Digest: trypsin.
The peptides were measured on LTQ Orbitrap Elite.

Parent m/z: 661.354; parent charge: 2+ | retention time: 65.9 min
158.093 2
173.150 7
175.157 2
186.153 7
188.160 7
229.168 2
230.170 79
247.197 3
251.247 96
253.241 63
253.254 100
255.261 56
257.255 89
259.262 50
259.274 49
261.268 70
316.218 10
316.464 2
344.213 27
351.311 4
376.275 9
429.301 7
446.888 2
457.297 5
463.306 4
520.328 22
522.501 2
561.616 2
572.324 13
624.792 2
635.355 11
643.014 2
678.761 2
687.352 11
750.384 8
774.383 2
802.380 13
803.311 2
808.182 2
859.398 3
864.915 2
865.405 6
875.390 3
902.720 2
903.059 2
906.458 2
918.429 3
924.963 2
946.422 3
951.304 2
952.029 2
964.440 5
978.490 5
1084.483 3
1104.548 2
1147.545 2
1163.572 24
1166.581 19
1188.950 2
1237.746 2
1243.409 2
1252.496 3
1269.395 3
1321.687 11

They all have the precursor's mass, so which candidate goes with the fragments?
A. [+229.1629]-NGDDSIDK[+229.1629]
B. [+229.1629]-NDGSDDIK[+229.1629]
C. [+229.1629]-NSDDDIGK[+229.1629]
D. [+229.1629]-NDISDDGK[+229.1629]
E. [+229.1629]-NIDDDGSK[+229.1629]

E.

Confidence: 99%
Explained peaks: {"y1": 376.28, "y2": 463.31, "y3": 520.33, "y4": 635.36, "y5": 750.38, "y6": 865.41, "y7": 978.49, "b1": 344.21, "b2": 457.30, "b3": 572.32, "b4": 687.35, "b5": 802.38, "b6": 859.40, "b7": 946.42, "a1": 316.22, "a2": 429.30, "a5": 774.38, "a7": 918.43, "cleaved tag": 230.17}